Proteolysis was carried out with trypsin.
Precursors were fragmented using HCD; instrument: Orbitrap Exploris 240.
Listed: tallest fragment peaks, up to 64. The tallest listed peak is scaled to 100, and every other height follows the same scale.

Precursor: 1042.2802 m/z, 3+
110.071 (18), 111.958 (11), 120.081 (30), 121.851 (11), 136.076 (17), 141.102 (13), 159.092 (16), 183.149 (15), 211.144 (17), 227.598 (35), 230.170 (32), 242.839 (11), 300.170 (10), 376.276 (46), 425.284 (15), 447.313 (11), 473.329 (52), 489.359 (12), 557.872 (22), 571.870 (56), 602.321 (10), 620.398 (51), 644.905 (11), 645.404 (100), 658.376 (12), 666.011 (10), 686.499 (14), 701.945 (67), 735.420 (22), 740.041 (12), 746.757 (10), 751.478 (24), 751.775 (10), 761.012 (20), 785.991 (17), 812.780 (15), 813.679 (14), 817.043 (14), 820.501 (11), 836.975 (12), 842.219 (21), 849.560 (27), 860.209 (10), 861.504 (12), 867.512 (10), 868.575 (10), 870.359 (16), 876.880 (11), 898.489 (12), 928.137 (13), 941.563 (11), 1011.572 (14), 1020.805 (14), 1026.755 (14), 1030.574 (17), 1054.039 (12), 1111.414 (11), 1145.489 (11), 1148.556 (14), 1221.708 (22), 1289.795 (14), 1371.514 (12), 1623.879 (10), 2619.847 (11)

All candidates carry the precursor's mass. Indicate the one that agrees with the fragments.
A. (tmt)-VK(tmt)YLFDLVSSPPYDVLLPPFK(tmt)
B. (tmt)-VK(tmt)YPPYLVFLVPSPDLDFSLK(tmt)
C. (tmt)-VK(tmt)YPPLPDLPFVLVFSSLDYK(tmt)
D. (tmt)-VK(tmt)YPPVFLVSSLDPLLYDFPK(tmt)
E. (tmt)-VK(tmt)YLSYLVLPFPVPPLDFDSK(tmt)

(D)
A count of matched b and y ions gives 5 for A, 5 for B, 4 for C, 16 for D and 4 for E.

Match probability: 99%
Peak assignments: 645.404: b7++ | 701.945: b8++ | 571.870: b6++ | 473.329: y2 | 620.398: y3 | 376.276: y1 | 230.170: cleaved tag | 120.081: F immonium | 849.560: b3 | 751.478: b9++ | 735.420: y4 | 1221.708: y8 | 136.076: Y immonium | 785.991: b10-H2O++ | 211.144: int(PL) | 183.149: int(PL-CO) | 425.284: b3++ | 1011.572: y6 | 686.499: b2 | 1289.795: b7 | 898.489: y5 | 1623.879: y12 | 602.321: int(PLLYD)